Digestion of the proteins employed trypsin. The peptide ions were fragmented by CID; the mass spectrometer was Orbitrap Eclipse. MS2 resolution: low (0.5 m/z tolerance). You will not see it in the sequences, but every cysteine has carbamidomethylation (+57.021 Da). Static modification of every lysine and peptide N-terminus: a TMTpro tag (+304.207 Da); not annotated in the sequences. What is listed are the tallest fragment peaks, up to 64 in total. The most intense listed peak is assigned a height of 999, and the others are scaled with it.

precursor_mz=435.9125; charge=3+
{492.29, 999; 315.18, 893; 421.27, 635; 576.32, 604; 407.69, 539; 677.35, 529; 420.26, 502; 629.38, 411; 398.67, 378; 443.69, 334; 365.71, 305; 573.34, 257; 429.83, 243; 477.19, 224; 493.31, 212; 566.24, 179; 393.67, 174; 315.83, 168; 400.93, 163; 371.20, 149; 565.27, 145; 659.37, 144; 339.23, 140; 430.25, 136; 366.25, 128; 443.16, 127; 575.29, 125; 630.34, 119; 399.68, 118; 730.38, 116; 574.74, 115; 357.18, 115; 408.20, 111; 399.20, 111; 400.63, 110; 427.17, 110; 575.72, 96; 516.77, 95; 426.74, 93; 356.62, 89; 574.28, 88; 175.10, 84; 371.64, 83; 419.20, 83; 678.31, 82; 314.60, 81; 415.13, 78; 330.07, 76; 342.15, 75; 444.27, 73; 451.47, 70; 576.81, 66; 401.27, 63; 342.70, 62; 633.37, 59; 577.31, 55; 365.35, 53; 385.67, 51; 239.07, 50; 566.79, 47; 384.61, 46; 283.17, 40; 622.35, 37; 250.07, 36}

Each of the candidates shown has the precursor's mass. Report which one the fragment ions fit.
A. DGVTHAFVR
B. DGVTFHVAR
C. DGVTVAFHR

Option A. The counts of b and y ions that match are 17 for A, 12 for B and 12 for C.

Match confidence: almost certain
Ion assignments: 175.10 = y1; 315.18 = y5^2; 339.23 = b4^2; 365.71 = y6^2; 398.67 = b5-H2O^2; 407.69 = b5^2; 415.13 = y7^2; 420.26 = b1; 421.27 = y3; 430.25 = p-H2O^3; 443.16 = b6^2; 477.19 = b2; 492.29 = y4; 493.31 = y4 M+1; 516.77 = b7^2; 566.24 = b8^2; 576.32 = b3; 629.38 = y5; 630.34 = y5 M+1; 659.37 = b4-H2O; 677.35 = b4; 678.31 = b4 M+1; 730.38 = y6